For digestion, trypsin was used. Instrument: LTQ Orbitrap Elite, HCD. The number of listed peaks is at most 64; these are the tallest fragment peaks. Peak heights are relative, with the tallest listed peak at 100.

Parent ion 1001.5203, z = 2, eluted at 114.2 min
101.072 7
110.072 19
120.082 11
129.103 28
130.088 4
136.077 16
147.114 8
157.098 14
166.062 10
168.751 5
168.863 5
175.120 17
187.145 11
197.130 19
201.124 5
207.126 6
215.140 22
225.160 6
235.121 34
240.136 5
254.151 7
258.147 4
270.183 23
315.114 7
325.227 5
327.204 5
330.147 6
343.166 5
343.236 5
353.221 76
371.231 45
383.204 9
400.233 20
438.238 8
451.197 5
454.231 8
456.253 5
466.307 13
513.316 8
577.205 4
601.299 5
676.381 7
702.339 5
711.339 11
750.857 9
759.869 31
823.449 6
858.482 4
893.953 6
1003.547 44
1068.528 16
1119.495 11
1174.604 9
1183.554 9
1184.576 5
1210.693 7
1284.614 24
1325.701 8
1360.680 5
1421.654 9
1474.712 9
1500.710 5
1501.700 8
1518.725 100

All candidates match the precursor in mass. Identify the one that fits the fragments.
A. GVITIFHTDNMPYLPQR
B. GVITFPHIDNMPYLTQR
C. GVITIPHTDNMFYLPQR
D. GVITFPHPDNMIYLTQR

Selected: C, GVITIPHTDNMFYLPQR. Count the b and y ions that match: 9 for A, 4 for B, 15 for C and 4 for D.

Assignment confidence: 99%
Interpreted peaks:
  101.072 imm Q
  110.072 imm H
  120.082 imm F
  129.103 a2+
  136.077 imm Y
  157.098 b2+
  175.120 y1+
  187.145 internal IT-CO
  197.130 internal IT-H2O
  207.126 internal PH-CO
  215.140 internal IT
  235.121 internal PH
  270.183 b3+
  343.236 a4+
  353.221 b4-H2O+
  371.231 b4+
  383.204 y3-NH3+
  400.233 y3+
  451.197 internal PHTD
  466.307 b5-H2O+
  513.316 y4+
  676.381 y5+
  702.339 y11-H2O++
  711.339 y11++
  750.857 y12-H2O++
  759.869 y12++
  823.449 y6+
  1068.528 y8+
  1183.554 y9+
  1284.614 y10+
  1421.654 y11+
  1500.710 y12-H2O+
  1501.700 y12-NH3+
  1518.725 y12+